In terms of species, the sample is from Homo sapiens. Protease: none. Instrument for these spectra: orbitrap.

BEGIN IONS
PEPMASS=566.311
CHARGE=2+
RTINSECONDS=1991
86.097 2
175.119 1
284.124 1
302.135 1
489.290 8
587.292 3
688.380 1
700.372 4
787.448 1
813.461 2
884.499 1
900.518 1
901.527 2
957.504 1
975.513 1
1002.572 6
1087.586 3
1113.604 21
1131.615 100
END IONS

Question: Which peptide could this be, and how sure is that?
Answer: ETALIDRTGR
Confidence: 99%

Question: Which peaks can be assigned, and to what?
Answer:
175.119,y_1
489.290,y_4
901.527,y_8
1002.572,y_9
302.135,b_3
957.504,b_9
587.292,y_5-17
700.372,y_6-17
813.461,y_7-17
884.499,y_8-17
284.124,b_3-18
1131.615,p
86.097,immonium L/I

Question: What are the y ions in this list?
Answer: y1, y4, y8 and y9.